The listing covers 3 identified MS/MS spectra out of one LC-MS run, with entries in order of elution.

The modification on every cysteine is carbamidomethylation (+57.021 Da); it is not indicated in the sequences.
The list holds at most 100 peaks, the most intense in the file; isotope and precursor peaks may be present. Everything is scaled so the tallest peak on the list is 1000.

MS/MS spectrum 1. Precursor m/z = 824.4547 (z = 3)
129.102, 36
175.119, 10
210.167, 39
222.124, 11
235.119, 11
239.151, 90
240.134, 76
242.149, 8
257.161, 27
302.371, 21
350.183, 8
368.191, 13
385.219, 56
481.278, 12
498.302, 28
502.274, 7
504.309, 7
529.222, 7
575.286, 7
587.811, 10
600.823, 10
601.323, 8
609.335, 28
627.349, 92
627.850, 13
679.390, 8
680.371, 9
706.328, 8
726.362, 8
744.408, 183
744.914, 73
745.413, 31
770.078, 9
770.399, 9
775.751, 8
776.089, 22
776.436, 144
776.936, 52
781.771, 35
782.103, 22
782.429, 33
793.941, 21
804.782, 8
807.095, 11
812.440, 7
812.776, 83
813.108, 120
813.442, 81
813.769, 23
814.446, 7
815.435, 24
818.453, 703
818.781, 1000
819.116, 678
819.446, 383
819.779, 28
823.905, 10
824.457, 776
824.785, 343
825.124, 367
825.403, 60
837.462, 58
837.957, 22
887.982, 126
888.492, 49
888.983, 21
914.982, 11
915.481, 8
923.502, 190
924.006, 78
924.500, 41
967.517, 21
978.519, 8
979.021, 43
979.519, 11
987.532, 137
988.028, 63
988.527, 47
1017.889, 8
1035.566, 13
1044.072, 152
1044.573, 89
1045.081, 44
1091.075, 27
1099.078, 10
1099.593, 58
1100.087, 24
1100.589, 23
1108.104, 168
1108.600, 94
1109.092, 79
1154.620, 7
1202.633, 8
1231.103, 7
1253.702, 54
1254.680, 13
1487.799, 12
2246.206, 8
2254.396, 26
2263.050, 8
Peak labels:
1253.702 → y11
627.349 → y11^2
1487.799 → y13 +PH
744.408 → y13^2
793.941 → y14^2 +V
837.462 → y15^2 +S
887.982 → y16^2 +T
923.502 → y17^2 +A
987.532 → y18^2 +Q
1044.072 → y19^2 +L
1108.104 → y20^2 +Q
781.771 → y21^3 +K
257.161 → b2 +QK
385.219 → b3 +Q
498.302 → b4 +L
129.102 → y1-H2O
914.982 → y17-NH3^2
978.519 → y18-H2O^2
979.021 → y18-NH3^2
1035.566 → y19-NH3^2
1099.593 → y20-NH3^2
239.151 → b2-H2O
240.134 → b2-NH3
368.191 → b3-NH3
481.278 → b4-NH3
609.335 → b5-NH3
679.390 → b6-H2O
680.371 → b6-NH3
967.517 → b9-NH3
600.823 → b11-H2O^2
1154.620 → b21-NH3^2
818.453 → prec-H2O^3
824.457 → prec^3
235.119 → int. PH
242.149 → int. QL
601.323 → b11-H2O^2 M+1
627.850 → y11^2 M+1
744.914 → y13^2 M+1
745.413 → y13^2 M+2
782.103 → y21^3 M+1
818.781 → prec-H2O^3 M+1
819.116 → prec-H2O^3 M+2
819.446 → prec-H2O^3 M+3
824.785 → prec^3 M+1
825.124 → prec^3 M+2
837.957 → y15^2 M+1
915.481 → y17-NH3^2 M+1
924.006 → y17^2 M+1
924.500 → y17^2 M+2
979.519 → y18-NH3^2 M+1
988.028 → y18^2 M+1
988.527 → y18^2 M+2
1044.573 → y19^2 M+1
1045.081 → y19^2 M+2
1100.087 → y20-NH3^2 M+1
1100.589 → y20-NH3^2 M+2
1108.600 → y20^2 M+1
1109.092 → y20^2 M+2
Best candidate: QKQLQATSVPHPVSRPLNNTQK (confidence 0.90)
Backbone bonds with an ion: 10 of 21
Source protein: Aurora kinase A (AURKA, O14965)
Protein's organism: Homo sapiens
Order not fixed by the main ion series: P10-H11, P12-K22

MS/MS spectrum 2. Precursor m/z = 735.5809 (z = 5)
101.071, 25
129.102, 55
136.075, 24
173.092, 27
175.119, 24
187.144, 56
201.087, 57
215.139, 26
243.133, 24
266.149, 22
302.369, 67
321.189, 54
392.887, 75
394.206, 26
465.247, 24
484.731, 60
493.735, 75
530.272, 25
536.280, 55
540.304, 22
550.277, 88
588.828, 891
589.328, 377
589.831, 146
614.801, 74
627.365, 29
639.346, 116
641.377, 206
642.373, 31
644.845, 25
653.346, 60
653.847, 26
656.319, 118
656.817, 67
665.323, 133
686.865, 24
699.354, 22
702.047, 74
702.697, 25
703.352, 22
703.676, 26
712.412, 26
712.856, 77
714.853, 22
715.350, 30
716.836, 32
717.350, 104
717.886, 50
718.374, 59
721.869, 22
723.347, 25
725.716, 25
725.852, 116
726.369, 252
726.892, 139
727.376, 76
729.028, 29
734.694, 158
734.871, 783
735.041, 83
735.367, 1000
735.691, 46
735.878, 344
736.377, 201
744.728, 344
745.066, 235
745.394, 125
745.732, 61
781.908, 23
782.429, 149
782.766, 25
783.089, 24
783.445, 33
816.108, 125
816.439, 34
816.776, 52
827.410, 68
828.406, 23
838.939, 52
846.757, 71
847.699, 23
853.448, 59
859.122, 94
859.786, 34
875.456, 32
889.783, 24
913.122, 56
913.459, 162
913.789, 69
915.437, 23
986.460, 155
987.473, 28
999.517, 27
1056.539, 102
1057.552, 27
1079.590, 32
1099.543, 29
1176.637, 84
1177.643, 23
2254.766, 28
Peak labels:
175.119 → y1 +R
641.377 → y6
321.189 → y6^2
712.412 → y7 +A
783.445 → y8 +A
1079.590 → y11 +PAQ
540.304 → y11^2
1176.637 → y12 +P
588.828 → y12^2
392.887 → y12^3
653.346 → y13^2 +E
781.908 → y16^2 +GSL
838.939 → y17^2 +N
725.716 → y22^3
744.728 → y23^3 +G
782.429 → y24^3 +L
816.108 → y25^3 +T
859.122 → y26^3 +E
530.272 → b5
915.437 → b9
986.460 → b10 +A
493.735 → b10^2
1099.543 → b11 +L
550.277 → b11^2
614.801 → b12^2 +E
665.323 → b13^2 +T
721.869 → b14^2 +L
999.517 → b20^2
1056.539 → b21^2 +N
644.845 → y13-NH3^2
723.347 → b7-H2O
484.731 → b10-H2O^2
656.319 → b13-H2O^2
712.856 → b14-H2O^2
187.144 → int. TL-CO
215.139 → int. TL
243.133 → int. LE
266.149 → int. PPA
394.206 → int. PPAQ
465.247 → int. PPAQA
536.280 → int. PPAQAA
101.071 → Imm-Q
589.328 → y12^2 M+1
589.831 → y12^2 M+2
653.847 → y13^2 M+1
656.817 → b13-H2O^2 M+1
745.066 → y23^3 M+1
745.394 → y23^3 M+2
745.732 → y23^3 M+3
782.766 → y24^3 M+1
816.439 → y25^3 M+1
816.776 → y25^3 M+2
1177.643 → y12 M+1
Best candidate: ASQSRPNSSALETLGGEKLANGSLEPPAQAAPGPSKR (confidence 0.99)
Backbone bonds with an ion: 17 of 36
Source protein: Serine/threonine-protein kinase 10 (STK10, O94804)
Protein's organism: Homo sapiens
Order not fixed by the main ion series: A1-R5, P6-S9, G16-A20, G22-L24, P27-Q29, P32-K36

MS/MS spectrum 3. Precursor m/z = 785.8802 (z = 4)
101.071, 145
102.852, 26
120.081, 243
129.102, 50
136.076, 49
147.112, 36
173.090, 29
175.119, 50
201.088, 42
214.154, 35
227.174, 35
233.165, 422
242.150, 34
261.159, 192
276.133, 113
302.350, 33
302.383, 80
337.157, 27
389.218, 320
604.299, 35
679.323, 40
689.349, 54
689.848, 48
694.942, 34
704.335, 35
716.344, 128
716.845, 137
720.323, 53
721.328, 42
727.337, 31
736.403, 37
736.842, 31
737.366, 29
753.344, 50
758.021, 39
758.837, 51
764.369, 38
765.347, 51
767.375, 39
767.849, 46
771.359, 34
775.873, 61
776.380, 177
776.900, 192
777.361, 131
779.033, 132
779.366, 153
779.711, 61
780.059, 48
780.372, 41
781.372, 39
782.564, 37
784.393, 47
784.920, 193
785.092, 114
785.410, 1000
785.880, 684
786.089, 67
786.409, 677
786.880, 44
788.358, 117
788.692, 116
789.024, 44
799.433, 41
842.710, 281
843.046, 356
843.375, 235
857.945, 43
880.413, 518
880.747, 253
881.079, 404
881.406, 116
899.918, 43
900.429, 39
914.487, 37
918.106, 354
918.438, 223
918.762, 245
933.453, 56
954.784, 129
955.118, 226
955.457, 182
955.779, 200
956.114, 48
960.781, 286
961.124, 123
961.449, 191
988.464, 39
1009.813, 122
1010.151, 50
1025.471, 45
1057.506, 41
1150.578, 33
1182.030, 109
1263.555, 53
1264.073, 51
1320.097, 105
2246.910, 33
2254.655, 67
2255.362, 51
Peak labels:
147.112 → y1 +K
799.433 → y7
1182.030 → y20^2
788.358 → y20^3
1263.555 → y21^2 +Y
842.710 → y21^3
1320.097 → y22^2 +L
880.413 → y22^3
918.106 → y23^3 +I
960.781 → y24^3 +Q
1009.813 → y25^3 +F
261.159 → b2 +IF
389.218 → b3 +Q
689.349 → b17^3
955.779 → b24^3
129.102 → y1-H2O
1057.506 → y9-H2O
765.347 → y13-NH3^2
233.165 → a2
785.880 → prec^4
173.090 → int. AE-CO
201.088 → int. AE
214.154 → int. QI-CO
227.174 → int. IL
242.150 → int. QI
276.133 → int. FQ
101.071 → Imm-Q
120.081 → Imm-F
136.076 → Imm-Y
788.692 → y20^3 M+1
789.024 → y20^3 M+2
843.046 → y21^3 M+1
843.375 → y21^3 M+2
880.747 → y22^3 M+1
881.079 → y22^3 M+2
881.406 → y22^3 M+3
918.438 → y23^3 M+1
956.114 → b24^3 M+1
961.124 → y24^3 M+1
961.449 → y24^3 M+2
1010.151 → y25^3 M+1
Best candidate: IFQILYANEGECRKDVEM(ox)EPVQQAEK (confidence 0.90)
Backbone bonds with an ion: 10 of 25
Source protein: Rho-associated protein kinase 1 (ROCK1, Q13464)
Protein's organism: Homo sapiens
Order not fixed by the main ion series: A7-E17, M18-E19, P20-A24

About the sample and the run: The origin of the sample is Homo sapiens. The study examines how HER2-positive BT-474 breast cancer cells respond to the kinase inhibitor lapatinib and how kinome reprogramming and signalling rewiring arise in an established lapatinib-resistant cell line model. Proteome, kinome and phosphoproteome were profiled by mass spectrometry in three biological replicates. The sample: material: cultured breast cancer cells. enzyme=trypsin. Ions fragmented via HCD.